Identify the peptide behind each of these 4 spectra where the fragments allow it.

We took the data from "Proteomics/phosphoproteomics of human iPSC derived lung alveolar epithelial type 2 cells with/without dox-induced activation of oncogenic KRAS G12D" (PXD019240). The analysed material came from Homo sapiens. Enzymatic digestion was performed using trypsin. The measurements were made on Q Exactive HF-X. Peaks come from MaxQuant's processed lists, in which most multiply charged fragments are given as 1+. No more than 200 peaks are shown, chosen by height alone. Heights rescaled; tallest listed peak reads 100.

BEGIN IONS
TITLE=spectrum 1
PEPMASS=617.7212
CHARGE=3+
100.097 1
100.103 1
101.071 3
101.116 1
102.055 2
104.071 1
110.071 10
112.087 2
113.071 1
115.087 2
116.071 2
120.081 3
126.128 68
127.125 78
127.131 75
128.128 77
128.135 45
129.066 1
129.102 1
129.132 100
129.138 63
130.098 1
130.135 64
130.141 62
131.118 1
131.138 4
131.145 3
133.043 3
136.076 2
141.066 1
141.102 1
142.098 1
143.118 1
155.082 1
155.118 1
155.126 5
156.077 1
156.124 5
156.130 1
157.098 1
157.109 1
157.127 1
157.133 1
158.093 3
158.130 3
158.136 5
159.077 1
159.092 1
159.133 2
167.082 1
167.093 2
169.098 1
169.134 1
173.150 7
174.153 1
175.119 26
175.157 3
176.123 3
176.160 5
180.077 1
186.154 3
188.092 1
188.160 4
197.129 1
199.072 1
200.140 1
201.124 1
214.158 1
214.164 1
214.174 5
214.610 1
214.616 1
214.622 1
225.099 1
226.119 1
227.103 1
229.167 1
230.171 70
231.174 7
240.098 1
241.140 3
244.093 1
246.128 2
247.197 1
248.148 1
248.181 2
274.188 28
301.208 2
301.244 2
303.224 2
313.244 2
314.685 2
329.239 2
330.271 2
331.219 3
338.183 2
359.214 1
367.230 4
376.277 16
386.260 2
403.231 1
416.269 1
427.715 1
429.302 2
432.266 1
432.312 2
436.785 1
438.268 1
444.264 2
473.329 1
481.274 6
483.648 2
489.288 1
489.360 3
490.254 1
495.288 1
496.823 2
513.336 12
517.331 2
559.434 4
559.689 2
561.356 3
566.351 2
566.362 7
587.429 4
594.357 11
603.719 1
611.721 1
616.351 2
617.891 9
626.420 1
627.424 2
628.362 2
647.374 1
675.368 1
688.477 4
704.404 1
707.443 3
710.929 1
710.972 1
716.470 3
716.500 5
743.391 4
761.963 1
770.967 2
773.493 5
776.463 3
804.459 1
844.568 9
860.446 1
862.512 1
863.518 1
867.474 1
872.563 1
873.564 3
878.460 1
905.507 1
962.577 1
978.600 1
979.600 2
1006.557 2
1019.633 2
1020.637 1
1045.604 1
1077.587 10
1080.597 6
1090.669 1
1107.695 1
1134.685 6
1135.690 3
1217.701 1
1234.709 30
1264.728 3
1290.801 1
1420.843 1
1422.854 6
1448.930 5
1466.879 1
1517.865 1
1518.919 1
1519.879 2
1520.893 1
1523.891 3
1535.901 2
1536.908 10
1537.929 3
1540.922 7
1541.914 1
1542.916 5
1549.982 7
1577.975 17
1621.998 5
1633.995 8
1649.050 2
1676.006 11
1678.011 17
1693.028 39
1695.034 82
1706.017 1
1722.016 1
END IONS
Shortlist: {"(tmt)-K(tmt)EGVFAK(tmt)EVR with an M+1 precursor": "70%"}
Peak annotations: reporter ion at 129.13, reporter ion at 127.13, reporter ion at 128.13, reporter ion at 127.13, whole tag at 230.17, reporter ion at 126.13, reporter ion at 130.14, reporter ion at 129.14, reporter ion at 130.14, reporter ion at 128.14, y2 at 274.19, y1 at 175.12, a4 at 844.57, whole tag M+1 at 231.17, y8 at 1134.69, b3 at 773.49, b1 at 587.43, reporter ion at 131.14, a2 at 688.48, a1 at 559.43, y8 M+1 at 1135.69, y1-NH3 at 158.09, b2 at 716.47, imm(F) at 120.08, reporter ion at 131.15, y1 M+1 at 176.12, b4 M+1 at 873.56, imm(R-NH3) at 112.09, b5 at 1019.63, imm(E) at 102.06, y6 M+1 at 979.60, y1-H2O at 157.11, y5++ at 416.27, b4 at 872.56, y3 at 403.23, b6 at 1090.67, b4++ at 436.79, y6 at 978.60, b5 M+1 at 1020.64

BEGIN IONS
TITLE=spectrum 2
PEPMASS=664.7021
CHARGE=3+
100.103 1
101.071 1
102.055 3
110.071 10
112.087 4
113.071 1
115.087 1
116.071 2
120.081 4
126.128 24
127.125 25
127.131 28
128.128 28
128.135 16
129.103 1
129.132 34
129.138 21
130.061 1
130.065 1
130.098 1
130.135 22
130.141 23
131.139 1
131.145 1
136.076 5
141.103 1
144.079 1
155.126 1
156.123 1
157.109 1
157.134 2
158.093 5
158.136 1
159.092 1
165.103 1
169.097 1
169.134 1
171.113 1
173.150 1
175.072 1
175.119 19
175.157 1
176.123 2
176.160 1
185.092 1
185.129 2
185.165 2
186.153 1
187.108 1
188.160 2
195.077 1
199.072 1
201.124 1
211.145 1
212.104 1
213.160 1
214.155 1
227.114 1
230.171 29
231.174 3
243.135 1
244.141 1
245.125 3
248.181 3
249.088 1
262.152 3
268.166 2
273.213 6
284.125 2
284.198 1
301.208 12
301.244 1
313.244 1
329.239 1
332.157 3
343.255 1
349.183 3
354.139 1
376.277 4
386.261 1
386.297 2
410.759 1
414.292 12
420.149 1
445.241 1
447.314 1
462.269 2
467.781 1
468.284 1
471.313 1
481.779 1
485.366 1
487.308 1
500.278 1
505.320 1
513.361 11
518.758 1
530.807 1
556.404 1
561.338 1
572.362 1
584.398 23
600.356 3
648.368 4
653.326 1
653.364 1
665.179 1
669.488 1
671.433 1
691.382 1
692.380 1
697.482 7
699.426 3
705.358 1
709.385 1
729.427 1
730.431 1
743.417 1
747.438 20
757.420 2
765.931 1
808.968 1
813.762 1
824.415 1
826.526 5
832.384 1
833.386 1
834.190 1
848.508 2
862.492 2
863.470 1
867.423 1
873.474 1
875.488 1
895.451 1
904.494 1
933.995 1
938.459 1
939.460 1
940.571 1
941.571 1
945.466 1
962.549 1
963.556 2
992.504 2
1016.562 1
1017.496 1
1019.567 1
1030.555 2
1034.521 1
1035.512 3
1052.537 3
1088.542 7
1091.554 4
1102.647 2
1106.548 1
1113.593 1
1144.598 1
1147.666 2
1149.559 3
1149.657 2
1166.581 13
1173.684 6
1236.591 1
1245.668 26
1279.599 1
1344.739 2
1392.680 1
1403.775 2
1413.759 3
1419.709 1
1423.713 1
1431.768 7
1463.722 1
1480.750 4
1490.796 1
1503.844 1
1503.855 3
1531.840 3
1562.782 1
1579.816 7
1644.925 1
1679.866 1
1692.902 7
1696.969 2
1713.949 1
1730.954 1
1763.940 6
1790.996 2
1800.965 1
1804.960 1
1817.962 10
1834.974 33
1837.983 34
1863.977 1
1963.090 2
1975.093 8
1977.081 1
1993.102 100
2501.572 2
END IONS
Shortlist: {"(tmt)-AIVAIENPADVSVISSR plus a sodium ion in place of a proton (+21.982 Da), site not determined": "90%"}
Peak annotations: reporter ion at 129.13, whole tag at 230.17, reporter ion at 127.13, reporter ion at 128.13, b10 at 1245.67, reporter ion at 127.13, reporter ion at 126.13, reporter ion at 130.14, b4 at 584.40, reporter ion at 130.14, reporter ion at 129.14, y7 at 747.44, y1 at 175.12, reporter ion at 128.14, b1 at 301.21, b2 at 414.29, b3 at 513.36, b12 at 1431.77, b5 at 697.48, a1 at 273.21, y1-NH3 at 158.09, imm(R-NH3) at 112.09, y6 at 648.37, y2 at 262.15, y3 at 349.18, whole tag M+1 at 231.17, b12-H2O at 1413.76, y3-NH3 at 332.16, y2-NH3 at 245.13, y10 at 1030.56, a12 at 1403.78, b6 at 848.51, a2 at 386.30, int. PAD at 284.13, y4 at 462.27, b11 at 1344.74, y1 M+1 at 176.12, b15 at 1730.95, int. IVA at 284.20, y7-H2O at 729.43, a3 at 485.37, reporter ion at 131.14, y5 at 561.34, y11 at 1144.60, b7 at 962.55, reporter ion at 131.15, y2-H2O at 244.14, y1-H2O at 157.11, y4-NH3 at 445.24, a4 at 556.40, a5 at 669.49, b16-NH3 at 1800.97

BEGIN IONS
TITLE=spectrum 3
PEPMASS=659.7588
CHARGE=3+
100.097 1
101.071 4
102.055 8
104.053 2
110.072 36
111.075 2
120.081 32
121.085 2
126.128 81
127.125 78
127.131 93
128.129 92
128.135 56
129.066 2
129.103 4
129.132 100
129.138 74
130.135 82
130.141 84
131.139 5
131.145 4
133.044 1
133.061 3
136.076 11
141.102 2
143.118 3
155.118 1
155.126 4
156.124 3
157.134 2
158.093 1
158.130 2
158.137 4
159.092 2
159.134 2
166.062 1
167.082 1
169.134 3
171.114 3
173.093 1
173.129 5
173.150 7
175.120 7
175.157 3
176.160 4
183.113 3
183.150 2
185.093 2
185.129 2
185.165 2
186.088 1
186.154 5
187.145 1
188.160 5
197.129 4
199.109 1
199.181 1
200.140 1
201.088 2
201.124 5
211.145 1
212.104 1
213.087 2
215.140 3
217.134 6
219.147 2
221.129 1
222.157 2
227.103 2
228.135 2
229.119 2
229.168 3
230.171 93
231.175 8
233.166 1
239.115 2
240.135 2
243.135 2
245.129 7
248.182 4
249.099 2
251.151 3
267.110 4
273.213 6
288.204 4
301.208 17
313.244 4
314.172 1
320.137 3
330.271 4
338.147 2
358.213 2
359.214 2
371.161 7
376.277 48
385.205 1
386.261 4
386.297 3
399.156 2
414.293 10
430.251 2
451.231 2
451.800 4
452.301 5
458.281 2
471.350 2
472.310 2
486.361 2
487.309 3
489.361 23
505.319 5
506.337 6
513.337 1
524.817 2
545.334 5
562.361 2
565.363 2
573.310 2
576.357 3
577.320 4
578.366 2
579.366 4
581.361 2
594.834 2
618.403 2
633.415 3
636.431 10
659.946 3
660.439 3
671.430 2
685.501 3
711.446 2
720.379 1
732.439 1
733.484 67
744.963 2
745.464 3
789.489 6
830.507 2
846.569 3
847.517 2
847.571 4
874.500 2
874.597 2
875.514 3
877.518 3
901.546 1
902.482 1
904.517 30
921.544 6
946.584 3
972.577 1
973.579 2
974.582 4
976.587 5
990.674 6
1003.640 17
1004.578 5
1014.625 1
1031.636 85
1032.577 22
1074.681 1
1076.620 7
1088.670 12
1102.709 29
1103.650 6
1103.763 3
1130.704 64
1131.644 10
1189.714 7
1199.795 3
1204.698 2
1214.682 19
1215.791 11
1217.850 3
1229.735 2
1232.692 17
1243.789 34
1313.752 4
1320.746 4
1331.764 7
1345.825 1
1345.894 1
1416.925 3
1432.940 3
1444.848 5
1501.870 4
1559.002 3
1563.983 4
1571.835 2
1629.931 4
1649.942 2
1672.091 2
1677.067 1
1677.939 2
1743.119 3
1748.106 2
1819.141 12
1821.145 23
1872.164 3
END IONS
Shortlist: {"(tmt)-AIMK(tmt)EVIPFLK(tmt) with an M+1 precursor": "99%"}
Share of listed intensity explained: 68% | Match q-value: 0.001 | Species: Homo sapiens
Peak annotations: reporter ion at 129.13, reporter ion at 127.13, whole tag at 230.17, reporter ion at 128.13, b5 at 1031.64, reporter ion at 130.14, reporter ion at 130.14, reporter ion at 126.13, reporter ion at 127.13, reporter ion at 129.14, y4 at 733.48, b6 at 1130.70, reporter ion at 128.14, y1 at 376.28, b7 at 1243.79, imm(F) at 120.08, a6 at 1102.71, y2 at 489.36, a5 at 1003.64, b1 at 301.21, a7 at 1215.79, b2 at 414.29, y3 at 636.43, whole tag M+1 at 231.18, imm(E) at 102.06, a1 at 273.21, reporter ion at 131.14, b3 at 545.33, b4++ M+1 at 452.30, reporter ion at 131.15, y5 M+1 at 847.57, b4++ at 451.80, a2 at 386.30, y5 at 846.57, imm(F) M+1 at 121.09, int. IPF at 358.21, imm(M) at 104.05, y2-H2O at 471.35, y7 at 1074.68

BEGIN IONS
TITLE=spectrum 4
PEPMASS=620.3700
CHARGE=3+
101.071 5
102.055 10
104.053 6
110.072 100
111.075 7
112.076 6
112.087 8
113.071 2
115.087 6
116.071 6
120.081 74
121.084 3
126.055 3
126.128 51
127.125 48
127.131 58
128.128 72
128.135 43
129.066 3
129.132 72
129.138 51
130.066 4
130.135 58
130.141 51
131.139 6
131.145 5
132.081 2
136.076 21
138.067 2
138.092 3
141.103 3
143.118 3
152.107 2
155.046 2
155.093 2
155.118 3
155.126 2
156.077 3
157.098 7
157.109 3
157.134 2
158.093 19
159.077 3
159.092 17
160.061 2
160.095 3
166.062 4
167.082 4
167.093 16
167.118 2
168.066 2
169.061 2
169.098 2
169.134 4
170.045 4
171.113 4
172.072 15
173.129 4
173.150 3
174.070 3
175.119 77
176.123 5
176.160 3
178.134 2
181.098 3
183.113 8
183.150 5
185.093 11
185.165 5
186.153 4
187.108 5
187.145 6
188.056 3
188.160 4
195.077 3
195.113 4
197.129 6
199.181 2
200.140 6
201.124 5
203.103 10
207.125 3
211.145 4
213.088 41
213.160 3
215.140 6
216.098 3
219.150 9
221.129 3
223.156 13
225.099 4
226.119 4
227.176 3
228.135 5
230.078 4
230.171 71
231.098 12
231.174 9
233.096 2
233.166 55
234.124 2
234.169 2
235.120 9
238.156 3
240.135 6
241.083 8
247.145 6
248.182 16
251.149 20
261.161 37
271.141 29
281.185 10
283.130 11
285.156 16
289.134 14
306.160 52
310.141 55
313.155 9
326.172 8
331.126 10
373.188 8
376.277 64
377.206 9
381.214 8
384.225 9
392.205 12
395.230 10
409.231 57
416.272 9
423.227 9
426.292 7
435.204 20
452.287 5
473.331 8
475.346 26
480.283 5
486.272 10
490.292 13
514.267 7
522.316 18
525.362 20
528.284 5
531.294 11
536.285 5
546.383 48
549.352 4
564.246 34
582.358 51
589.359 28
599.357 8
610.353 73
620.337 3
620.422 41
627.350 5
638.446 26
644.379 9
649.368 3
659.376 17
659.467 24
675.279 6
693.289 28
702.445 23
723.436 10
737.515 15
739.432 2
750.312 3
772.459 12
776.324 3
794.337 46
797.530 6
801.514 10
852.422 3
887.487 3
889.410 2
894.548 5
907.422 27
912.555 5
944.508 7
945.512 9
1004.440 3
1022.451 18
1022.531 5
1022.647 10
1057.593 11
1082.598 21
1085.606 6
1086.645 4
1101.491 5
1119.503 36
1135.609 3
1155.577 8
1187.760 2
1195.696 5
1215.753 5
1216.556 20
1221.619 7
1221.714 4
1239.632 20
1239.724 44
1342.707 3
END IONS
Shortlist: {"(tmt)-M(ox)LVLVLGDLHIPHR with an M+1 precursor": "99%"}
Share of listed intensity explained: 39% | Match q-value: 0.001 | Species: Homo sapiens
Peak annotations: imm(H) at 110.07, y1 at 175.12, reporter ion at 129.13, reporter ion at 128.13, whole tag at 230.17, reporter ion at 130.14, reporter ion at 127.13, y3 at 409.23, reporter ion at 130.14, reporter ion at 126.13, reporter ion at 129.14, reporter ion at 127.13, reporter ion at 128.14, b3 at 589.36, b4-CH4SO at 638.45, b4 at 702.45, b3-CH4SO at 525.36, y1-NH3 at 158.09, y4 at 522.32, y5 at 659.38, b5-CH4SO at 737.52, b2 at 490.29, y3-NH3 at 392.21, y6 at 772.46, y9 at 1057.59, b5 at 801.51, b8-CH4SO at 1022.65, y8 M+1 at 945.51, whole tag M+1 at 231.17, b1 at 377.21, imm(R-NH3) at 112.09, b2-CH4SO at 426.29, imm(H) M+1 at 111.08, y8 at 944.51, imm(M) at 104.05, reporter ion at 131.14, reporter ion at 131.15, y1 M+1 at 176.12, b8 at 1086.65, y1-H2O at 157.11, y7 at 887.49